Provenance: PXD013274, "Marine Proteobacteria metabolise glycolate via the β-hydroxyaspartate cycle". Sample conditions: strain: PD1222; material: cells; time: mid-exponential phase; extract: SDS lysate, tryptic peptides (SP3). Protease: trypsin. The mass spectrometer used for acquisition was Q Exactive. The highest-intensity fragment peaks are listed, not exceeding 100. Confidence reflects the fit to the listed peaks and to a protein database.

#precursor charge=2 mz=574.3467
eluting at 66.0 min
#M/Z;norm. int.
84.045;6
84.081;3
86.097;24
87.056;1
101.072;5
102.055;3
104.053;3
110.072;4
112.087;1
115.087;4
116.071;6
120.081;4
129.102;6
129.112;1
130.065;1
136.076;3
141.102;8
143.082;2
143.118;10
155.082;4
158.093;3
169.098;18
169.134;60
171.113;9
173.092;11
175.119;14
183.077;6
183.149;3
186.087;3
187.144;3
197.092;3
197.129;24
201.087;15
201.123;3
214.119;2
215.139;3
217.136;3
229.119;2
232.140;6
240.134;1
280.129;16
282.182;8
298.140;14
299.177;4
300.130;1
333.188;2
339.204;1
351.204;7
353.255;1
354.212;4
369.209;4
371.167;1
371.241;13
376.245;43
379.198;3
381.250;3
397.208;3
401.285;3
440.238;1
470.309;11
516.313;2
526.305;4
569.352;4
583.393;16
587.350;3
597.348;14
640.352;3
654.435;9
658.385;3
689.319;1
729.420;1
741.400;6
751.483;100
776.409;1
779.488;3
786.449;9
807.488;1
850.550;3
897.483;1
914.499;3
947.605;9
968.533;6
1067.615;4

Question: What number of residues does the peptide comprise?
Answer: Length: 11 residues.

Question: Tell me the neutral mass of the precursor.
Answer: Applying (m/z − 1.00728) × 2 yields 1146.679 Da.

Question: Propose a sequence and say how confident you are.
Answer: EAPVPAIVPVR 99%

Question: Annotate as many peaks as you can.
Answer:
175.119: y1 +R
371.241: y3 +PV
470.309: y4 +V
583.393: y5 +I
654.435: y6 +A
751.483: y7 +P
376.245: y7^2
850.550: y8 +V
947.605: y9 +P
201.087: b2 +EA
298.140: b3 +P
397.208: b4 +V
158.093: y1-17
354.212: y3-17
183.077: b2-18
280.129: b3-18
379.198: b4-18
102.055: a1
173.092: a2
141.102: int. AP-28
169.098: int. AP
169.134: int. PV-28
197.129: int. PV
282.182: int. PAI
381.250: int. VPAI
84.045: E-18 immonium
86.097: L/I immonium
112.087: R-17 immonium
129.112: R immonium
Probable co-eluting peptide: VAAGGGGAIVNITSIAGHR, charge 3, m/z 574.32; its peaks: b2 171.113, y4 440.238, y6 640.352, y7 741.400, y9 968.533